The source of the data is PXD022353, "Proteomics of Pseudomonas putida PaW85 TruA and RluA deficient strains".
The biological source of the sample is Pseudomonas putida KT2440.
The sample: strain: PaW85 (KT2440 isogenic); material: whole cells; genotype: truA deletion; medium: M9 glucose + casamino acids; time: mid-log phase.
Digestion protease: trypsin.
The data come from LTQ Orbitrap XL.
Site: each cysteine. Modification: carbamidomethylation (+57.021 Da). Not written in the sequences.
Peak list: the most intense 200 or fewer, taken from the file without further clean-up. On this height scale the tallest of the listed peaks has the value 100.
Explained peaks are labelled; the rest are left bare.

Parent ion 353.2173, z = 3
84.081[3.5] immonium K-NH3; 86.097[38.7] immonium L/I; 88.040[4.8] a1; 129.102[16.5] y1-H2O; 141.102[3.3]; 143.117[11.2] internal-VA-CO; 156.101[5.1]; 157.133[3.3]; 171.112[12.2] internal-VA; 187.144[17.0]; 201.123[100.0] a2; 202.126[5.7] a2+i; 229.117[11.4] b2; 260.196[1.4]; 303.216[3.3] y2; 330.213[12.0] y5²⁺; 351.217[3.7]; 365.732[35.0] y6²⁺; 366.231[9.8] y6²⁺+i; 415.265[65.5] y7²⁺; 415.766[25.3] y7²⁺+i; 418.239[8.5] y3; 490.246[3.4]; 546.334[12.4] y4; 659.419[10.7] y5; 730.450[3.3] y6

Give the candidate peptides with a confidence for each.
DIVALKDRK
How sure: 99%

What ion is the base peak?
The peak at m/z 201.123 is a2: the first 2 residues (DI), charge 1+, minus CO.

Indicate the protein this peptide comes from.
Citrate synthase (gltA, Q88FA4), residues 421 to 429.

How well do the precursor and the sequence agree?
Using the theoretical m/z of 353.2170, one obtains an error of +0.9 ppm.

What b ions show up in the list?
b2.